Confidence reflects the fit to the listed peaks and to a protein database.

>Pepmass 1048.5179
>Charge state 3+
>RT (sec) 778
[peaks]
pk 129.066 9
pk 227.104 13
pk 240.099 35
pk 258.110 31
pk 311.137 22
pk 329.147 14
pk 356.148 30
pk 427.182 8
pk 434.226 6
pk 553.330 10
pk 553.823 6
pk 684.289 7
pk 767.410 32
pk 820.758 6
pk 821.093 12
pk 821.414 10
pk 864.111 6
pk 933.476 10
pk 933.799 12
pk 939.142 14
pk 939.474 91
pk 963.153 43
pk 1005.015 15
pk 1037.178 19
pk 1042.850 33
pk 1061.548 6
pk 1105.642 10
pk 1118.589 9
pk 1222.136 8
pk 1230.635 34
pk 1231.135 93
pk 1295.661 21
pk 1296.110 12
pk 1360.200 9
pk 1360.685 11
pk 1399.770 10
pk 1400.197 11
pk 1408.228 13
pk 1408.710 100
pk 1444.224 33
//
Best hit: EQAPEEPQNLSTNRDEAEPLKPVHTGEK (60%)
Neutral mass: 3142.532 Da
Peak assignments: 240.099 -> b2-18 | 258.110 -> b2 | 311.137 -> b3-18 | 329.147 -> b3 | 356.148 -> PEE internal | 427.182 -> APEE internal | 434.226 -> y4 | 553.330 -> y10(2+) | 684.289 -> b6 | 767.410 -> y7 | 939.142 -> y25(3+) | 1042.850 -> parent-17(3+) | 1105.642 -> y10 | 1230.635 -> y22(2+) | 1231.135 -> y22(2+) M+1

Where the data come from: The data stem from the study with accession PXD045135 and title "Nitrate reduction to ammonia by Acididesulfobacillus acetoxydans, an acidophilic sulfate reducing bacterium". Taxonomy: Acididesulfobacillus acetoxydans. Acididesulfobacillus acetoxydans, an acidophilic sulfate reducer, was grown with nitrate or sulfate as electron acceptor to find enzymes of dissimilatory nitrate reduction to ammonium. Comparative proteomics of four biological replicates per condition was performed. The sample: strain: DSM 29876; material: cells; medium: anoxic basal medium with glycerol and yeast extract; time: mid-exponential phase; treatment: nitrate as electron acceptor (20 mM nitrate). Digestion: trypsin. The instrument in this experiment was Orbitrap Exploris 480; ions were fragmented by HCD.